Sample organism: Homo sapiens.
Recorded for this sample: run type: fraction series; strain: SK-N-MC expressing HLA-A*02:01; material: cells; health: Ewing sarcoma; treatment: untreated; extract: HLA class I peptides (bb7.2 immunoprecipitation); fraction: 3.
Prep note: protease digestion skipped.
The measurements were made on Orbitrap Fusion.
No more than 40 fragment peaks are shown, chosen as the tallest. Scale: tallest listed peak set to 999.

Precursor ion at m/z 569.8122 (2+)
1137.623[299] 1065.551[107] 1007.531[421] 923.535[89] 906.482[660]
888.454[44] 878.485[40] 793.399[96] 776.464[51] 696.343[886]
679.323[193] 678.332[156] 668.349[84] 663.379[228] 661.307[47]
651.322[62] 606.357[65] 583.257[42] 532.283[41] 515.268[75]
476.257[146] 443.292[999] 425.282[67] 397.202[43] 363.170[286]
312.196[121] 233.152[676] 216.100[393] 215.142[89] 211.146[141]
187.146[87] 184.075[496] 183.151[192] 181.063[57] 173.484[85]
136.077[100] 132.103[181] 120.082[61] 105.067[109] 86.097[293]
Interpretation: SQFIGYPITL [moderate, 75%]; or SQFLGYPITL [very low, 25%]
Leucine and isoleucine cannot be told apart here.
Observed mass: 1137.610 Da
Peak assignments (first sequence): 132.103 = y(1) | 233.152 = y(2) | 443.292 = y(4) | 606.357 = y(5) | 663.379 = y(6) | 776.464 = y(7) | 923.535 = y(8) | 216.100 = b(2) | 363.170 = b(3) | 476.257 = b(4) | 696.343 = b(6) | 793.399 = b(7) | 906.482 = b(8) | 1007.531 = b(9) | 215.142 = y(2)-H2O | 425.282 = y(4)-H2O | 515.268 = b(5)-H2O | 678.332 = b(6)-H2O | 679.323 = b(6)-NH3 | 668.349 = a(6) | 878.485 = a(8) | 183.151 = internal-PI-CO | 211.146 = internal-PI | 312.196 = internal-PIT | 86.097 = immonium L/I | 120.082 = immonium F | 136.077 = immonium Y